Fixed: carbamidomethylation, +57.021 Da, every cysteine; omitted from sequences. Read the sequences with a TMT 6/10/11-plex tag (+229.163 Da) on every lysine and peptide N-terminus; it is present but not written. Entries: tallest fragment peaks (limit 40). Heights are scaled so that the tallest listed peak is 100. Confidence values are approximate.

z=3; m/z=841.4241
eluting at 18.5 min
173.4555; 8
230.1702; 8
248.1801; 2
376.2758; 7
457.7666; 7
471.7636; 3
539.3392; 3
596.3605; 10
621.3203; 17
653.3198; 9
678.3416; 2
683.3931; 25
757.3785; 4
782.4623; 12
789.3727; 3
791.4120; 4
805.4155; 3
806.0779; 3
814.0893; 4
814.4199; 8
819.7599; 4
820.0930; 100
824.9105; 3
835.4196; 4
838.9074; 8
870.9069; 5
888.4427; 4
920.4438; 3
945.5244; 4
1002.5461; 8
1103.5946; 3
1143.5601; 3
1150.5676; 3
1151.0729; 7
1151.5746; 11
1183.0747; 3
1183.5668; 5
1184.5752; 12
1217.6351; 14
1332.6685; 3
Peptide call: GIAGREEM(ox)TDNTGYVSGYK (prob. 99%)
Chemical formula: C102[13C]8H174N26[15N]2O37S | Calculated mass: 2521.2524 Da | Mass error: -0.8 ppm | Explained intensity: 64% | Bonds covered: 11 of 18 | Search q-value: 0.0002 | Source protein: Tubulin polymerization-promoting protein family member 2 (TPPP2, P59282) | Location: 142-160 | Species: Homo sapiens | Observed mass: 2521.250 Da | Order taken from the database: G1-E7, M8-T9
Fragment assignments:
173.4555; 8 "?"
230.1702; 8 "cleaved tag"
248.1801; 2 "?"
376.2758; 7 "y1"
457.7666; 7 "?"
471.7636; 3 "b7 2+"
539.3392; 3 "y2"
596.3605; 10 "y3"
621.3203; 17 "?"
653.3198; 9 "b10 2+"
678.3416; 2 "?"
683.3931; 25 "y4"
757.3785; 4 "?"
782.4623; 12 "y5"
789.3727; 3 "b13 2+"
791.4120; 4 "?"
805.4155; 3 "?"
806.0779; 3 "?"
814.0893; 4 "?"
814.4199; 8 "?"
819.7599; 4 "?"
820.0930; 100 "precursor-CH4SO 3+"
824.9105; 3 "?"
835.4196; 4 "precursor-H2O 3+"
838.9074; 8 "?"
870.9069; 5 "b14 2+"
888.4427; 4 "?"
920.4438; 3 "b15 2+"
945.5244; 4 "y6"
1002.5461; 8 "y7"
1103.5946; 3 "y8"
1143.5601; 3 "?"
1150.5676; 3 "?"
1151.0729; 7 "?"
1151.5746; 11 "?"
1183.0747; 3 "?"
1183.5668; 5 "?"
1184.5752; 12 "?"
1217.6351; 14 "y9"
1332.6685; 3 "y10"

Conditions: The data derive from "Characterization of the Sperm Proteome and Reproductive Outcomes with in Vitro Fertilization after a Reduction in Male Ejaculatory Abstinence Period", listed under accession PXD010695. Organism of origin: Homo sapiens. Sample details: material: sperm from semen; clinical group: normal. Digestion was done with trypsin. Instrument used: Orbitrap Fusion. Fragmentation used: HCD.